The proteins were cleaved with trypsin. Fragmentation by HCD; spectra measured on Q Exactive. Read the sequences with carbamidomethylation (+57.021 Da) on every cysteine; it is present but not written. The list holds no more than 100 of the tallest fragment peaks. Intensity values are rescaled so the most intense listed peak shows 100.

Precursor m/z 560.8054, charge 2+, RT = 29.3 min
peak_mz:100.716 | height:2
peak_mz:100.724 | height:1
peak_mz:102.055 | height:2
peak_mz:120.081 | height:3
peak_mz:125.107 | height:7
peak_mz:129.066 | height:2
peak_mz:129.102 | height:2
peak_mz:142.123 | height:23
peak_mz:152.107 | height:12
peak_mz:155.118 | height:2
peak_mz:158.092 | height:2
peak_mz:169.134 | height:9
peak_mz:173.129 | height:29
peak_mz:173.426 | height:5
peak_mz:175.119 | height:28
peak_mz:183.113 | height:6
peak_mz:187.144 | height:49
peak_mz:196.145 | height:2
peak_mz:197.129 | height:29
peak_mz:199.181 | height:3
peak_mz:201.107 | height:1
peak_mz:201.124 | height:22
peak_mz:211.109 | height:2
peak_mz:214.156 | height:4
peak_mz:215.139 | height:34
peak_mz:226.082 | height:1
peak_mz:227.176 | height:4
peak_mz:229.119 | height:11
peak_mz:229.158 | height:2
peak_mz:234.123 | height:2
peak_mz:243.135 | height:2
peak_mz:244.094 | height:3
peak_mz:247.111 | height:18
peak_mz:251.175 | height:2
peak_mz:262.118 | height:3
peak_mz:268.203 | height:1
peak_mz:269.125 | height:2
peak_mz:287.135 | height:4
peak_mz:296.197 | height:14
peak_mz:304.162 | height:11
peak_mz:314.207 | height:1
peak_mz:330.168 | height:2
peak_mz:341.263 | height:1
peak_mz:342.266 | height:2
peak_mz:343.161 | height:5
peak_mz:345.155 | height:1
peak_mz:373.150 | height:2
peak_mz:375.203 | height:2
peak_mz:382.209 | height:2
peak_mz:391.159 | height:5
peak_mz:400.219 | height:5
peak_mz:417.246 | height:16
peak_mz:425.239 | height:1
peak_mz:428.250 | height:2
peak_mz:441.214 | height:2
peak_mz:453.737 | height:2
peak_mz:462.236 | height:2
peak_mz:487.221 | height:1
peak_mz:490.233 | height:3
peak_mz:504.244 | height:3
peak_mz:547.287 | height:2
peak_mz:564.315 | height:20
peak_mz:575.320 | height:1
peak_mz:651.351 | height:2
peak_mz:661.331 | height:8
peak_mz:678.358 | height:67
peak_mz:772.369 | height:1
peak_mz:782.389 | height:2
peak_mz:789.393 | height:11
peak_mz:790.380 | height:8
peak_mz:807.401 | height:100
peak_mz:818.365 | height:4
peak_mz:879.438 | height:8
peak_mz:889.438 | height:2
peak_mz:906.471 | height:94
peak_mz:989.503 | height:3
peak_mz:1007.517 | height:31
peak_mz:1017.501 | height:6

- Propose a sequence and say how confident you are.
  1. LTVENFLER (99%)

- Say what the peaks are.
  807.401 y6, 906.471 y7, 678.358 y5, 187.144 a2, 215.139 b2, 1007.517 y8, 197.129 b2-H2O, 173.129 int TV-CO, 175.119 y1, 201.124 int TV, 564.315 y4, 417.246 y3, 296.197 b3-H2O, 789.393 y6-H2O, 304.162 y2, 229.119 int VE, 661.331 y5-NH3, 790.380 y6-NH3, 183.113 int TV-H2O, 343.161 int VEN, 391.159 int ENF, 400.219 y3-NH3, 287.135 y2-NH3, 120.081 imm. F, 244.094 int EN, 262.118 int NF, 989.503 y8-H2O, 504.244 int ENFL, 490.233 int VENF, 889.438 y7-NH3, 158.092 y1-NH3, 234.123 int NF-CO, 547.287 y4-NH3, 375.203 int NFL, 373.150 int ENF-H2O, 243.135 int LE, 330.168 int TVE, 102.055 imm. E, 211.109 int VE-H2O, 453.737 y7 2+, 314.207 b3, 226.082 int EN-H2O, 425.239 b4-H2O

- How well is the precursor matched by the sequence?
  The error is +3.4 ppm, given a calculated m/z of 560.8035.